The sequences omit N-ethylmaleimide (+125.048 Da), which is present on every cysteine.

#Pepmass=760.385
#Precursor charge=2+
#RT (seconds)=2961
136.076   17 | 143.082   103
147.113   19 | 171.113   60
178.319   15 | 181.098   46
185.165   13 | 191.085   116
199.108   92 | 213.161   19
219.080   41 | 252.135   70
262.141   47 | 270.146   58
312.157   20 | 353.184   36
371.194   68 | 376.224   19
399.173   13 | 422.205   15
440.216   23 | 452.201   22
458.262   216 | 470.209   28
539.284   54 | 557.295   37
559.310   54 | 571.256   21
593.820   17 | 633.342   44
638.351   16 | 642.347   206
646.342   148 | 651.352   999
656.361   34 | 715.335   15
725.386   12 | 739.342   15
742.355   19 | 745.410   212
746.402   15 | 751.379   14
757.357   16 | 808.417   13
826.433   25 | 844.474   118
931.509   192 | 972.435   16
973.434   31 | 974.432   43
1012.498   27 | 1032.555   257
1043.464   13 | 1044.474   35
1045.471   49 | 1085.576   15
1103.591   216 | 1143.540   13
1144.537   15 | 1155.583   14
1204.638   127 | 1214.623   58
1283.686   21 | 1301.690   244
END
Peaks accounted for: 147.113 [y1], 262.141 [y2], 458.262 [y4], 559.310 [y5], 646.342 [y6], 745.410 [y7], 844.474 [y8], 931.509 [y9], 1032.555 [y10], 1103.591 [y11], 1204.638 [y12], 1301.690 [y13], 651.352 [y13++], 219.080 [b2], 1085.576 [y11-H2O], 593.820 [y12-H2O++], 1283.686 [y13-H2O], 642.347 [y13-H2O++], 399.173 [b4-H2O], 470.209 [b5-H2O], 571.256 [b6-H2O], 757.357 [b8-H2O], 191.085 [a2], 751.379 [parent-H2O++], 171.113 [internal PT-CO], 181.098 [internal PT-H2O], 199.108 [internal PT], 252.135 [internal PTA-H2O], 270.146 [internal PTA], 312.157 [internal PVD], 371.194 [internal PTAT], 557.295 [internal PTATSV]
First choice: SMPTATSVVSTPVDK
Match confidence: 99%
Matched intensity: 82%
Backbone bonds with an ion: 12 of 14

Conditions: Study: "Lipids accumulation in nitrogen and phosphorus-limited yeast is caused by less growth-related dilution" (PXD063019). Species listed for the study: Yarrowia lipolytica and Rhodotorula toruloides. The sample: strain: IFO0880; material: cells; method: label-free data-dependent acquisition, Orbitrap Fusion Lumos. The digesting enzyme was trypsin. For these spectra the fragmentation method was HCD.